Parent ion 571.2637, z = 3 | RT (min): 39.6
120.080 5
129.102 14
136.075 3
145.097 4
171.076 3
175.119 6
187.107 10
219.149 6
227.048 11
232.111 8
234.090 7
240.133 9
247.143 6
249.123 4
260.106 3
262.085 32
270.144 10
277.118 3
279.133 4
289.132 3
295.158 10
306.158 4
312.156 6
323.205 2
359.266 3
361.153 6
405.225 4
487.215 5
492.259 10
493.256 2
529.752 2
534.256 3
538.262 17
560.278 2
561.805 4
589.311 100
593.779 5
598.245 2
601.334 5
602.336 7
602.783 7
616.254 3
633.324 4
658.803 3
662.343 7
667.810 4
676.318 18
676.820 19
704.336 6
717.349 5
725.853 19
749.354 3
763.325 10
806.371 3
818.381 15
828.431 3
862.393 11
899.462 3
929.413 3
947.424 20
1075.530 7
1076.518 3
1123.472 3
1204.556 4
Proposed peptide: TC[Carbamidomethyl]VFEKENDPSVMR (99%)
Formula: C71H114N20O25S2
Theoretical neutral mass: 1710.7705 Da
Precursor error: -0.7 ppm
Intensity explained: 71%
Bond coverage: 12 of 13
Source protein: Acetyl-CoA carboxylase 1 (Acaca, Q5SWU9)
Taxon: Mus musculus
Observed mass: 1710.769 Da
Fragment matches: 120.08 [immonium F] | 175.12 [y1] | 187.11 [int. SV] | 219.15 [int. VF-28] | 232.11 [int. C[Carbamidomethyl]V-28] | 234.09 [a2] | 247.14 [int. VF] | 249.12 [int. FE-28] | 260.11 [int. C[Carbamidomethyl]V] | 262.09 [b2] | 277.12 [int. FE] | 289.13 [y2-17] | 295.16 [y5^2+] | 306.16 [y2] | 361.15 [b3] | 405.23 [y3] | 487.22 [int. KEND] | 492.26 [y4] | 529.75 [y9-17^2+] | 534.26 [int. FEKE] | 538.26 [y9^2+] | 589.31 [y5] | 593.78 [y10-18^2+] | 602.78 [y10^2+] | 667.81 [y11-17^2+] | 676.32 [y11^2+] | 676.82 [y11^2+ isotope] | 704.34 [y6] | 725.85 [y12^2+] | 818.38 [y7] | 929.41 [y8-18] | 947.42 [y8] | 1123.47 [b9] | 1204.56 [y10]

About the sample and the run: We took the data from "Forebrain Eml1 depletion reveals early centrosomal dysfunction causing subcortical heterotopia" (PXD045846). Organism(s): Mus musculus. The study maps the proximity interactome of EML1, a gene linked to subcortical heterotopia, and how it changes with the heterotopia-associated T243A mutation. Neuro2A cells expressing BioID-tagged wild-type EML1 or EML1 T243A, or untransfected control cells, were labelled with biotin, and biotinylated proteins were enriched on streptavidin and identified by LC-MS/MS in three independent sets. The proteins underwent trypsin digestion. Instrument and fragmentation method: Q Exactive, HCD.